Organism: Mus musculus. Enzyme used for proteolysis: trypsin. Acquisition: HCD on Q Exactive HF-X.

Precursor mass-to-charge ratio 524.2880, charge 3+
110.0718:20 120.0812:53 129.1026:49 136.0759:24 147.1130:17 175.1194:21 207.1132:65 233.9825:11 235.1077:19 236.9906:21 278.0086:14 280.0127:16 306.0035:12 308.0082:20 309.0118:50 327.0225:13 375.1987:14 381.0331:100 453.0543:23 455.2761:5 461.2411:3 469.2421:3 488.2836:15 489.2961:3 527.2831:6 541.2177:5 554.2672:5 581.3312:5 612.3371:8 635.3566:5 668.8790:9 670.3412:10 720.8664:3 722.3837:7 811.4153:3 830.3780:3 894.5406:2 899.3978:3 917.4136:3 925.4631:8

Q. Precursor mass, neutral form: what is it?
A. Subtract 1.00728 from the m/z and multiply the result by 3: 1569.842 Da.

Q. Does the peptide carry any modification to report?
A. None.

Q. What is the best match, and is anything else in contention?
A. SFIGLKNTESYAIK (confidence 0.99)

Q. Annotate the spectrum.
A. {"y1": 147.1130, "y5": 581.3312, "y7": 811.4153, "y8": 925.4631, "y9²⁺": 527.2831, "y11²⁺": 612.3371, "y12²⁺": 668.8790, "b2": 235.1077, "y1-H2O": 129.1026, "a2": 207.1132, "Imm-F": 120.0812, "Imm-Y": 136.0759}

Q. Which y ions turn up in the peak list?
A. y1, y5, y7, y8, y9, y11 and y12.

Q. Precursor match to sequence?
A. Compared with the calculated m/z (524.2874), the error amounts to +1.2 ppm.

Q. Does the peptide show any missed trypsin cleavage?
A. Uncut after K6; total 1.